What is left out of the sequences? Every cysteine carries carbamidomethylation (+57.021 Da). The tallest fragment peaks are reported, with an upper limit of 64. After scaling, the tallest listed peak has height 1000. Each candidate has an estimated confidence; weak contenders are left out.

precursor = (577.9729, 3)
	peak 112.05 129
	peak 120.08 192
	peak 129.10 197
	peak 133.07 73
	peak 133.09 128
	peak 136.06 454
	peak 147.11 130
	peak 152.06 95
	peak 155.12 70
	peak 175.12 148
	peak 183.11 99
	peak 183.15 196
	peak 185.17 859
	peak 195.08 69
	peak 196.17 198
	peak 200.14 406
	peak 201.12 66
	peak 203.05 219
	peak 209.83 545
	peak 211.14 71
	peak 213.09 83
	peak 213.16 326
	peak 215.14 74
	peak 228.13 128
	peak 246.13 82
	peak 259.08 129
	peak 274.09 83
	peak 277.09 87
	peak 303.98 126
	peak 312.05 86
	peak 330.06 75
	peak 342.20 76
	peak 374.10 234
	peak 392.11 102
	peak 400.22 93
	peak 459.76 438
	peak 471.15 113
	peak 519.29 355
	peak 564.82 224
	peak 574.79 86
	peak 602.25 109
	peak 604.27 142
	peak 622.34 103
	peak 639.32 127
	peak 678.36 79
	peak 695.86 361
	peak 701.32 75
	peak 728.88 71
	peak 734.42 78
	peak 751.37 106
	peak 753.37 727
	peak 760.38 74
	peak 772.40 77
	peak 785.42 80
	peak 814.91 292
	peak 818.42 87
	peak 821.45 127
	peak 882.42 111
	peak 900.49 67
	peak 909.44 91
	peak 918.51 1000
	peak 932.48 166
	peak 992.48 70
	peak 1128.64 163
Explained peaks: 147.11 y1 | 519.29 y4 | 734.42 y6 | 821.45 y7 | 918.51 y8 | 459.76 y8²⁺ | 1128.64 y10 | 564.82 y10²⁺ | 622.34 y11²⁺ | 695.86 y12²⁺ | 760.38 y13²⁺ | 213.16 b2 | 342.20 b3 | 604.27 b5 | 701.32 b6 | 129.10 y1-H2O | 900.49 y8-H2O | 751.37 y13-H2O²⁺ | 185.17 a2 | 183.15 internal-PL-CO | 211.14 internal-PL | 213.09 internal-DP | 259.08 internal-EM(+15.99)-H2O | 277.09 internal-EM(+15.99) | 374.10 internal-EM(+15.99)D-H2O | 392.11 internal-EM(+15.99)D | 400.22 internal-PSSK | 120.08 Imm-F
Proposed peptides: {"VLEM(+15.99)DPLPSSKPFQK": "99%"}
Chemical formula: C78H126N18O24S
Monoisotopic mass: 1730.8913 Da
Intensity explained: 52%
Backbone bonds with an ion: 10 of 14
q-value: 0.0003
Protein: Spermatid perinuclear RNA-binding protein (Strbp, Q91WM1)
Observed mass: 1730.897 Da
Order not shown by the fragments: V1-L2, S10-K11, P12-Q14

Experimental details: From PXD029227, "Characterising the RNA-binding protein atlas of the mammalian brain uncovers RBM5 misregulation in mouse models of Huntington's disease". Material from Mus musculus was analysed. Conditions of this sample: material: brain hemisphere dissociated cells; genotype: wild type (R6/2 littermate); treatment: UV cross-linked (254 nm); extract: oligo(dT) pull-down of RNA-bound peptides; method: Q Exactive HF, C18 nanoLC, DDA. Proteins were subjected to digestion with trypsin. Fragmentation mode: HCD.